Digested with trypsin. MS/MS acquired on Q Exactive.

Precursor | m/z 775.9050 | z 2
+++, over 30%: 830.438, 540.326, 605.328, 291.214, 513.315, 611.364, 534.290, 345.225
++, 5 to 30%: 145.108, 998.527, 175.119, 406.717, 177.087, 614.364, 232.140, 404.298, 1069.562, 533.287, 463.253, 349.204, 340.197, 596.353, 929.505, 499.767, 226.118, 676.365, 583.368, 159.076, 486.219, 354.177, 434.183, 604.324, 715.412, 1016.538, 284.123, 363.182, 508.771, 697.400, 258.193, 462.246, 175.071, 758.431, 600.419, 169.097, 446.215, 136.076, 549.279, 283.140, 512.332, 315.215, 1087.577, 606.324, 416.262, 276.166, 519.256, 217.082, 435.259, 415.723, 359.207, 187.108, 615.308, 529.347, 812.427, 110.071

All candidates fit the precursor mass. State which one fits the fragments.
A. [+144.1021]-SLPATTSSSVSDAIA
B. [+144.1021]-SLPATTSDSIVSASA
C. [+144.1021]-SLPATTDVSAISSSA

It is C, [+144.1021]-SLPATTDVSAISSSA. Per candidate, the matched b and y ions number 5 for A, 6 for B and 10 for C.

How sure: 99%
Interpreted peaks:
* 177.09 = y2
* 232.14 = b1
* 345.23 = b2
* 513.32 = b4
* 614.36 = b5
* 715.41 = b6
* 830.44 = b7
* 929.51 = b8
* 1016.54 = b9
* 1087.58 = b10
* 159.08 = y2-H2O
* 596.35 = b5-H2O
* 697.40 = b6-H2O
* 812.43 = b7-H2O
* 998.53 = b9-H2O
* 1069.56 = b10-H2O
* 486.22 = int. PATTD
* 145.11 = tag ion